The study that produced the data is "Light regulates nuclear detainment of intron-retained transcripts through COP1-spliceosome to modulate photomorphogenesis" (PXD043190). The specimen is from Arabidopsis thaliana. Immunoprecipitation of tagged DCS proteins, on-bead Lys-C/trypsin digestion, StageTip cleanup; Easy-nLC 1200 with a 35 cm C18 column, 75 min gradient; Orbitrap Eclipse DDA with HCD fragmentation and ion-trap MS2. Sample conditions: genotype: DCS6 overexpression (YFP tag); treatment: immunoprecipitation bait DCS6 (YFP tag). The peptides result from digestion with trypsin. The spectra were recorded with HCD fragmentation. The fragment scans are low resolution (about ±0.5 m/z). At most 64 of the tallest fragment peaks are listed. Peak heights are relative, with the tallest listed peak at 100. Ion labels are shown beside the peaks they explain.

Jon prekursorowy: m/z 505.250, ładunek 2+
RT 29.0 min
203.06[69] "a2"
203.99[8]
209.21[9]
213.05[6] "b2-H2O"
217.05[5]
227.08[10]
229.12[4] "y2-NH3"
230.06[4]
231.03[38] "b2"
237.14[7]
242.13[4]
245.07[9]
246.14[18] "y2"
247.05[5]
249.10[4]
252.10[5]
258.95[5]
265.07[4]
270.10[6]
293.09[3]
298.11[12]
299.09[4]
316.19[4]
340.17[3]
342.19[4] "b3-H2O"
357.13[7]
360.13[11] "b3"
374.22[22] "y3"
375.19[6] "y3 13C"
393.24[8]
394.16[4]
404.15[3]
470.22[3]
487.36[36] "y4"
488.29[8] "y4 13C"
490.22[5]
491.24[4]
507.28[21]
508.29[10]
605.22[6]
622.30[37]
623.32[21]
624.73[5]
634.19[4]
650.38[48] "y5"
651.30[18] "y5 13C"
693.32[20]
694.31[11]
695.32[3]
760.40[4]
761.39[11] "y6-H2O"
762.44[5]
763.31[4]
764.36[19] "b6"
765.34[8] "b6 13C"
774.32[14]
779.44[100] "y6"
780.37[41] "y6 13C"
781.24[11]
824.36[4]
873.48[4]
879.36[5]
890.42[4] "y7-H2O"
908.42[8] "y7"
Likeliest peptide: TEEYIQAR
Estimated confidence: very high
Chemical formula: C43H68N12O16; Share of listed intensity explained: 59%; Backbone bonds with an ion: 6 of 7; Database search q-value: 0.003